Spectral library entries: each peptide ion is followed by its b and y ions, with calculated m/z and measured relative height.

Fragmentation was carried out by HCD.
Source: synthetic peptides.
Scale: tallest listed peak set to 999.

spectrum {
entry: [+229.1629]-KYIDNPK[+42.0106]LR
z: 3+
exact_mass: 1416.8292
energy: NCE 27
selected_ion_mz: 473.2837
mz	abundance	assignment
175.119	70	y1
278.184	340	y4²⁺
288.203	80	y2
317.710	10	b3²⁺
335.206	50	y5²⁺
375.223	30	b4²⁺
392.719	10	y6²⁺
432.245	20	b5²⁺
449.261	10	y7²⁺
458.309	90	y3
521.328	999	b2
555.361	669	y4
634.413	130	b3
669.404	180	y5
749.440	150	b4
784.431	330	y6
863.482	60	b5
897.515	20	y7
}

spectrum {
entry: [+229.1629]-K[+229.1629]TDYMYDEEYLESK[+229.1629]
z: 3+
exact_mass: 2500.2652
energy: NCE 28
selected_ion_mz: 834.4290
mz	abundance	assignment
376.276	240	y1
402.255	529	b3²⁺
463.308	460	y2
483.787	100	b4²⁺
549.307	200	b5²⁺
592.350	539	y3
630.839	200	b6²⁺
688.352	669	b7²⁺
705.434	420	y4
752.873	350	b8²⁺
817.395	999	b9²⁺
868.498	290	y5
898.926	559	b10²⁺
955.468	230	b11²⁺
997.540	90	y6
1019.990	120	b12²⁺
1097.607	40	b5
1126.583	100	y7
1241.610	40	y8
}

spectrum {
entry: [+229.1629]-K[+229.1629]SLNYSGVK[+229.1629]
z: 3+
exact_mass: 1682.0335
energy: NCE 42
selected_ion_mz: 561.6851
mz	abundance	assignment
294.218	110	b1²⁺
337.734	330	b2²⁺
376.276	999	y1
394.276	150	b3²⁺
451.297	629	b4²⁺
475.344	120	y2
532.366	300	y3
532.829	150	b5²⁺
576.345	90	b6²⁺
587.428	70	b1
604.856	270	b7²⁺
619.398	420	y4
654.390	90	b8²⁺
674.460	70	b2
782.461	160	y5
896.504	130	y6
901.587	110	b4
1096.620	100	y8
}

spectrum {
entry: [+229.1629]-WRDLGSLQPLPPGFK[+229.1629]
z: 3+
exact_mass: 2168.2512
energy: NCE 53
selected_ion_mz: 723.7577
mz	abundance	assignment
286.679	200	b2²⁺
339.213	60	y4²⁺
344.192	519	b3²⁺
376.276	879	y1
400.734	40	b4²⁺
416.250	480	b1
429.245	160	b5²⁺
472.761	220	b6²⁺
523.344	400	y2
572.351	200	b2
580.366	999	y3
677.418	739	y4
687.378	280	b3
774.471	100	y5
800.462	60	b4
857.483	180	b5
944.515	220	b6
1057.599	120	b7
}

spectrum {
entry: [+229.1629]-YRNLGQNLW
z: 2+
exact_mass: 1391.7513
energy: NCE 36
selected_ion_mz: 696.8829
mz	abundance	assignment
205.097	220	y1
318.181	90	y2
388.734	20	b4²⁺
393.234	40	b1
417.245	50	b5²⁺
481.274	320	b6²⁺
538.296	999	b7²⁺
549.335	50	b2
594.838	160	b8²⁺
663.378	40	b3
776.462	50	b4
833.483	120	b5
961.542	170	b6
1000.532	20	y8
1075.585	360	b7
1188.669	40	b8
}

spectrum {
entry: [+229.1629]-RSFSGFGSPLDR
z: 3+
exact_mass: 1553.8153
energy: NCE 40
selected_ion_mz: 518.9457
mz	abundance	assignment
175.119	999	y1
193.639	120	b1²⁺
237.155	80	b2²⁺
250.645	220	y4²⁺
290.146	90	y2
294.161	10	y5²⁺
310.690	20	b3²⁺
354.206	50	b4²⁺
382.716	130	b5²⁺
386.271	30	b1
403.230	170	y3
473.303	10	b2
484.761	330	b7²⁺
500.283	480	y4
528.277	519	b8²⁺
576.804	50	b9²⁺
587.315	140	y5
620.372	20	b3
633.346	30	b10²⁺
644.336	519	y6
690.859	130	b11²⁺
707.404	20	b4
764.425	100	b5
791.405	90	y7
848.426	140	y8
911.494	30	b6
935.458	90	y9
968.515	70	b7
1055.547	80	b8
1082.526	40	y10
1169.559	50	y11
}

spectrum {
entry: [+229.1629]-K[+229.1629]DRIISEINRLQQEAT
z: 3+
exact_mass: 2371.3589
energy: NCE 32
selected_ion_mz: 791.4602
mz	abundance	assignment
120.066	132	y1
191.103	103	y2
351.731	470	b2²⁺
429.782	529	b3²⁺
448.204	73	y4
486.324	73	b4²⁺
542.866	132	b5²⁺
576.262	29	y5
586.382	59	b6²⁺
587.428	29	b1
650.903	602	b7²⁺
702.455	602	b2
707.445	147	b8²⁺
764.467	323	b9²⁺
835.963	999	y14²⁺
842.517	103	b10²⁺
963.088	44	b12²⁺
1072.575	250	y9
1091.639	103	b14²⁺
1201.617	44	y10
1288.649	118	y11
1401.733	88	y12
1514.817	88	y13
}